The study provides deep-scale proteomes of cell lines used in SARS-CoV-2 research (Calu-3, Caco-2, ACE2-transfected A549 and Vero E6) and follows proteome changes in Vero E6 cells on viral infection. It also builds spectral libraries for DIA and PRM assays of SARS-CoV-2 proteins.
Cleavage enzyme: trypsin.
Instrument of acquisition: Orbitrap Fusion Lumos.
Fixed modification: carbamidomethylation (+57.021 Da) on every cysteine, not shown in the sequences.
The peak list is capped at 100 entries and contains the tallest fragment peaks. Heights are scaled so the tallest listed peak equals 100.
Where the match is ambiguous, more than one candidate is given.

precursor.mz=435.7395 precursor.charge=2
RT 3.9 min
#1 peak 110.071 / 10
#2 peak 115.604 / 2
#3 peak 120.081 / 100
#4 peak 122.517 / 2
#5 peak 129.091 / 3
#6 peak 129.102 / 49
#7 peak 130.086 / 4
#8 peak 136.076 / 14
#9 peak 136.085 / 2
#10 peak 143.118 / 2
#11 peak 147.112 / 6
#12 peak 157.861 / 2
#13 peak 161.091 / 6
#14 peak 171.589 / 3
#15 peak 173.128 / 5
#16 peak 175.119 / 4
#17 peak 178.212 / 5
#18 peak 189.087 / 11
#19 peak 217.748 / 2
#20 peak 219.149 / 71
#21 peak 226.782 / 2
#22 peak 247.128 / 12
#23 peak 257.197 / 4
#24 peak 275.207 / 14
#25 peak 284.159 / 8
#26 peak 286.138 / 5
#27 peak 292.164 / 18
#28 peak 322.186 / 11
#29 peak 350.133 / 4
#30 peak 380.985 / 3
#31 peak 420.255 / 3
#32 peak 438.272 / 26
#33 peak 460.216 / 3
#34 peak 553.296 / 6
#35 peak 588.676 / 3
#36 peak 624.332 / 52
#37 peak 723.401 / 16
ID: FVADYKK
Certainty: 99%
PTMs: none; Precursor mass error: -0.3 ppm; Intensity explained: 79%; Cleavages seen: 6 of 6; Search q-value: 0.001; Neutral mass: 869.464 Da
Fragment assignments: [(120.081, "imm F"), (129.102, "y1-H2O"), (130.086, "y1-NH3"), (136.076, "imm Y"), (147.112, "y1"), (219.149, "a2"), (257.197, "y2-H2O"), (275.207, "y2"), (286.138, "int(VAD)"), (292.164, "int(YK)"), (350.133, "int(ADY)"), (438.272, "y3"), (553.296, "y4"), (624.332, "y5"), (723.401, "y6")]